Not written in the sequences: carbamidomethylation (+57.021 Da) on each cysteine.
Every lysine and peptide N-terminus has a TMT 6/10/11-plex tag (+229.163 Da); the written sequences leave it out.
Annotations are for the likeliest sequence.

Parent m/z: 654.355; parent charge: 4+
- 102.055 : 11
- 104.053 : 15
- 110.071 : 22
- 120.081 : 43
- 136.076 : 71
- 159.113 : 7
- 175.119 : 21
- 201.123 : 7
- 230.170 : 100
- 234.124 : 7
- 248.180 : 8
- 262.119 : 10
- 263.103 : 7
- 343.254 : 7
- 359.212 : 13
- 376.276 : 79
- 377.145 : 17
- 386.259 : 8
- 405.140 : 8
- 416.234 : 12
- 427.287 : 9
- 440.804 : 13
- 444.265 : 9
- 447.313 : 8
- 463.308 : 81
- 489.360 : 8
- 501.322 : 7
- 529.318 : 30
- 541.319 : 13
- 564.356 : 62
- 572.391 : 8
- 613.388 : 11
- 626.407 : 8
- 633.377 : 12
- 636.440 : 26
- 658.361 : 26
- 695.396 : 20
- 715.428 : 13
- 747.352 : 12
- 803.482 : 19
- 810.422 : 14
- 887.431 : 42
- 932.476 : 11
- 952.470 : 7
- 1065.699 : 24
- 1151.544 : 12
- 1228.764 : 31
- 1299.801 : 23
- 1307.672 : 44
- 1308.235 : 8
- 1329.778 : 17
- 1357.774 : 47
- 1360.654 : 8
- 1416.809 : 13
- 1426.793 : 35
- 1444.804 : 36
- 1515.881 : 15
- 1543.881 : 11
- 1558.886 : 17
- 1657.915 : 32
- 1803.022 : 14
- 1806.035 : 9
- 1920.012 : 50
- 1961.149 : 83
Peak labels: [(376.276, "y1 +K"), (463.308, "y2 +S"), (564.356, "y3 +T"), (695.396, "y4 +M"), (810.422, "y5 +D"), (359.212, "b1 +E"), (416.234, "b2 +G"), (529.318, "b3 +L"), (658.361, "b4 +E"), (887.431, "b6 +ND"), (1357.774, "b8 +LK"), (1444.804, "b9 +S"), (1543.881, "b10 +V"), (1657.915, "b11 +N"), (1920.012, "b13 +FD"), (1426.793, "b9-H2O"), (501.322, "a3"), (1329.778, "a8"), (1416.809, "a9"), (1515.881, "a10"), (234.124, "NF-CO internal"), (262.119, "NF internal"), (263.103, "FD internal"), (377.145, "NFD internal"), (102.055, "immonium E"), (104.053, "immonium M"), (120.081, "immonium F"), (230.170, "tag ion")]
Rank 1: EGLENDLKSVNFDMTSK
Estimated confidence: 99%
Modified residues: only the fixed ones | Elemental formula: C105[13C]12H191N24[15N]3O37S | Calculated monoisotopic mass: 2613.3929 Da | Matched intensity: 58% | Source protein: Programmed cell death 6-interacting protein (PDCD6IP, Q8WUM4) | Position in protein: 567-583 | Measured neutral mass: 2613.391 Da | Residues whose order the peaks leave open: N5-D6, L7-K8

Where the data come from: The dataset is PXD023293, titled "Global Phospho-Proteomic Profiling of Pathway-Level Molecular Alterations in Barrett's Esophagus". Sample from Homo sapiens. Sample details: material: esophageal biopsy; multiplexed: Barrett's esophagus, paired adjacent normal and non-Barrett's control biopsies. Proteins were cut into peptides with trypsin. MS instrument: Q Exactive HF-X. Fragment m/z values are singly charged equivalents where a charge could be assigned, and as recorded otherwise.